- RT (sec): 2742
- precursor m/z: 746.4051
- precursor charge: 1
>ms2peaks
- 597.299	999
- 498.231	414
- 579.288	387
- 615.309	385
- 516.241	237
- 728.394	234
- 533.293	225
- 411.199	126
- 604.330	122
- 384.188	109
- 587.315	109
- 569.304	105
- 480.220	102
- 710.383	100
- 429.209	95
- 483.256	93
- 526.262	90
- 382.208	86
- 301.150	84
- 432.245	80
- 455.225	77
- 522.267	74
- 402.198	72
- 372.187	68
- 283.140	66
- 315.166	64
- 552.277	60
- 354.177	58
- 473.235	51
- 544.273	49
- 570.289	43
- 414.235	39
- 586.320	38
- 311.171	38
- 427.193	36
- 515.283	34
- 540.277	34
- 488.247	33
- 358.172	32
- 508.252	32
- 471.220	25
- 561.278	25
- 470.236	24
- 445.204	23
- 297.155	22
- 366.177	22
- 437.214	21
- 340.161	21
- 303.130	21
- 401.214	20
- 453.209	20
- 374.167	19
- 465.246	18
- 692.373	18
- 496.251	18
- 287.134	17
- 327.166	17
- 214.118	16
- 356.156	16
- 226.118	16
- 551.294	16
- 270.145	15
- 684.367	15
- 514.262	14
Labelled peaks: 214.118 is b(3) | 287.134 is int ATGG | 297.155 is b(4)-H2O | 301.150 is int AATG | 303.130 is int TGGS | 315.166 is b(4) | 354.177 is b(5)-H2O | 372.187 is b(5) | 401.214 is a(6) | 411.199 is b(6)-H2O | 414.235 is y(5)-H2O | 429.209 is b(6) | 432.245 is y(5) | 488.247 is a(7) | 498.231 is b(7)-H2O | 515.283 is y(6)-H2O | 516.241 is b(7) | 533.293 is y(6) | 586.320 is y(7)-H2O | 587.315 is a(8) | 597.299 is b(8)-H2O | 604.330 is y(7) | 615.309 is b(8) | 728.394 is precursor-H2O
Matches:
1. AAATGGSVL: firm
Monoisotopic mass: 745.3970 Da | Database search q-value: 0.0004 | Protein's organism: Homo sapiens | Stretches of unproven order: none

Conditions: The study's record names Homo sapiens and Human immunodeficiency virus 1. Recorded for this sample: strain: CD4.221-C*12:02; material: B lymphoblastoid cells; treatment: HIV-1 NL4-3 PolV472A infection; genotype: virus Pol V472A mutant; time: 3 days post infection; extract: HLA class I peptides (W6/32 immunoprecipitation); fraction: even fraction pool. Peptides analyzed as is, no protease digest. The mass spectrometer used for acquisition was Q Exactive HF.